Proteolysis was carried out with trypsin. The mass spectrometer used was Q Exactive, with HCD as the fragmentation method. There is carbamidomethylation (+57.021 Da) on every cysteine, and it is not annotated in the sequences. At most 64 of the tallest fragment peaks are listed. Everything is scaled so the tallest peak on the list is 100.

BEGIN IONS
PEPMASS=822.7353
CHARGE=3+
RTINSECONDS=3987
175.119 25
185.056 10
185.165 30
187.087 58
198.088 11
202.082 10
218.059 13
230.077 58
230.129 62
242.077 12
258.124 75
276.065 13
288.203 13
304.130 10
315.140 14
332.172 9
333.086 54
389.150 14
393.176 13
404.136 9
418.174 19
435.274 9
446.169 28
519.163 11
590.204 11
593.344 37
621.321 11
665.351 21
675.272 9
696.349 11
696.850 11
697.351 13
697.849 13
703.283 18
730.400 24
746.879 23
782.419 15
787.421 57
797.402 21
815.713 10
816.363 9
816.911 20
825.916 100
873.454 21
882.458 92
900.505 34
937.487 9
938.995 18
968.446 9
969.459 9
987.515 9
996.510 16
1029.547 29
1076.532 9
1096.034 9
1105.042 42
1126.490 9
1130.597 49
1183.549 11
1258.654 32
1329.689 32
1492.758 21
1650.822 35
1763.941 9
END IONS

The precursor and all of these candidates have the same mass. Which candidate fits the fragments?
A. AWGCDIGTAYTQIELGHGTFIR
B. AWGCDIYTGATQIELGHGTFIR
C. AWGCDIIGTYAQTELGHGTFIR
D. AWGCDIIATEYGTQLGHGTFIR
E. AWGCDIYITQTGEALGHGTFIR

The answer is C. Matched ions (b and y): 18 for A, 18 for B, 27 for C, 20 for D and 18 for E.

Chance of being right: 0.99
Annotated peaks: y15^2 825.92 | y16^2 882.46 | b2 258.12 | a2 230.13 | y7 787.42 | internal GCD 333.09 | y10 1130.60 | y20^2 1105.04 | y5 593.34 | y15 1650.82 | y8 900.51 | y12 1329.69 | y11 1258.65 | y9 1029.55 | internal GCDI 446.17 | y1 175.12 | y6 730.40 | y13^2 746.88 | y13 1492.76 | y14^2 797.40 | y12^2 665.35 | y16-18^2 873.45 | y15-18^2 816.91 | y17^2 939.00 | b6 703.28 | y18^2 996.51 | b3 315.14 | internal CDI 389.15 | internal GC 218.06 | internal CD 276.07 | internal GTYA 393.18 | y2 288.20 | internal WGCD 519.16 | b5 590.20 | y11-17^2 621.32 | y19^2 1076.53 | b7 816.36 | y18-18^2 987.52 | y3 435.27 | y20-18^2 1096.03 | internal WGC 404.14